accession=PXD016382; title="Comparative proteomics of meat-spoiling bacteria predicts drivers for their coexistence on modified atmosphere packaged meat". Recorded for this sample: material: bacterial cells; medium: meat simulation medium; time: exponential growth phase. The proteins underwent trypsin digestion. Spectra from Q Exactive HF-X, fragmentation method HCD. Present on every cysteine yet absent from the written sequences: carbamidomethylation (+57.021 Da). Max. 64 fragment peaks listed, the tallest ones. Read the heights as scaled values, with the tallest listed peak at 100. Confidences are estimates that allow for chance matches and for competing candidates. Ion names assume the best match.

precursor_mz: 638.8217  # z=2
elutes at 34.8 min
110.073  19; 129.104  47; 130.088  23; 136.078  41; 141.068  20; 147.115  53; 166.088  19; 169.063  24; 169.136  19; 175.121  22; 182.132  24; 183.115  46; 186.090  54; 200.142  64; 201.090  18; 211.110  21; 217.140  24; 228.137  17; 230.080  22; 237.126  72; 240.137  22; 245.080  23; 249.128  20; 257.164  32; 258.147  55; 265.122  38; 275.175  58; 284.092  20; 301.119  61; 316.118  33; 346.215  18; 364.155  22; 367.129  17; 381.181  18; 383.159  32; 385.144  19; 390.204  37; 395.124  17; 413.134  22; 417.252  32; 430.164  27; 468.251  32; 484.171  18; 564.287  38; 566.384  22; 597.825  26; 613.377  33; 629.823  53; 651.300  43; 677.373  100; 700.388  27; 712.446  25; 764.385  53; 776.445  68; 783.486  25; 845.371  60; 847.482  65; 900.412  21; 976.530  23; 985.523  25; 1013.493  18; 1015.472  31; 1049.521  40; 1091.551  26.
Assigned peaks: 147.115 = y1 +K, 275.175 = y2 +Q, 346.215 = y3 +A, 417.252 = y4 +A, 564.287 = y5 +M[Oxidation], 677.373 = y6 +L, 776.445 = y7 +V, 847.482 = y8 +A, 976.530 = y9 +E, 1091.551 = y10 +D, 186.090 = b2 +AN, 301.119 = b3 +D, 430.164 = b4 +E, 129.104 = y1-H2O, 130.088 = y1-NH3, 257.164 = y2-H2O, 258.147 = y2-NH3, 613.377 = y6-CH4SO, 712.446 = y7-CH4SO, 783.486 = y8-CH4SO, 169.063 = b2-NH3, 284.092 = b3-NH3, 413.134 = b4-NH3, 484.171 = b5-NH3, 629.823 = prec-H2O^2, 316.118 = int DEA
Likeliest peptide: ANDEAVLM[Oxidation]AAQK 99%
PTMs: oxidation on M8
Molecular formula: C52H89N15O20S
Theoretical neutral mass: 1275.6129 Da
Bonds covered: 10 of 11
Taxon: Carnobacterium divergens
Precursor neutral mass: 1275.629 Da
Order taken from the database: A1-N2